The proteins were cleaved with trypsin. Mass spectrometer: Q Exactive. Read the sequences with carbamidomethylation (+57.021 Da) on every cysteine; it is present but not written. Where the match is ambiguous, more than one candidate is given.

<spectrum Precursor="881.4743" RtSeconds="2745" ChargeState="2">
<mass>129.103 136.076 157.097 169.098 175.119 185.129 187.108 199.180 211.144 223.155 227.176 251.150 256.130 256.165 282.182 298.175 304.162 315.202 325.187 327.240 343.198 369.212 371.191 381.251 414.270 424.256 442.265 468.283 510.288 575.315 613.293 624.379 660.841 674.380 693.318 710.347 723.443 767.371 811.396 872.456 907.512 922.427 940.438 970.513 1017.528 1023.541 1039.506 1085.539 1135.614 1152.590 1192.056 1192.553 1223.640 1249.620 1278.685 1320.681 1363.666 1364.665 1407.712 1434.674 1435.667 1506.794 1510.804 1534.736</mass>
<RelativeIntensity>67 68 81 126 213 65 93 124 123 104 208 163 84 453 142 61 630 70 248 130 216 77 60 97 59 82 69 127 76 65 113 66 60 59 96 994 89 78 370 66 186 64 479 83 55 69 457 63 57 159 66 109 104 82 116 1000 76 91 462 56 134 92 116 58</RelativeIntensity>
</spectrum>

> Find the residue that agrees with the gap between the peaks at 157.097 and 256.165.
Gap: 99.068 | Match: valine (V) | Residue mass: 99.068

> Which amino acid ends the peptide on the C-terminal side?
Arginine, i.e. R.

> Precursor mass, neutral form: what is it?
With 1.00728 as the proton mass, (m/z − 1.00728) × 2 = 1760.934 Da.

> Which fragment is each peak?
m/z 175.119: y1 +R
m/z 304.162: y2 +E
m/z 613.293: y5 +PPD
m/z 710.347: y6 +P
m/z 811.396: y7 +T
m/z 940.438: y8 +E
m/z 1039.506: y9 +V
m/z 1152.590: y10 +L
m/z 1320.681: y12 +PA
m/z 660.841: y12(2+)
m/z 1407.712: y13 +S
m/z 1506.794: y14 +V
m/z 157.097: b2 +VG
m/z 256.165: b3 +V
m/z 442.265: b5 +VS
m/z 723.443: b8 +PAL
m/z 693.318: y6-NH3
m/z 922.427: y8-H2O
m/z 424.256: b5-H2O
m/z 129.103: a2
m/z 414.270: a5
m/z 169.098: internal PA
m/z 185.129: internal AL
m/z 187.108: internal VS
m/z 256.130: internal SPA
m/z 282.182: internal PAL
m/z 343.198: internal GVVS
m/z 369.212: internal SPAL
m/z 381.251: internal PALV

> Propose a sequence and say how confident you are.
- VGVVSPALVETPPPDER (confidence 99%)

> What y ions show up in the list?
y1, y2, y5, y6, y7, y8, y9, y10, y12, y13 and y14.

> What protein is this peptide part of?
ABC transporter ATP-binding protein (FRAAL5692, Q0RDZ2), residues 102 to 118.

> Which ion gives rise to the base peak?
The peak at m/z 1320.681 comes from y12, that is, the last 12 residues (PALVETPPPDER), charge 1+.

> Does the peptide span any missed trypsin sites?
Zero.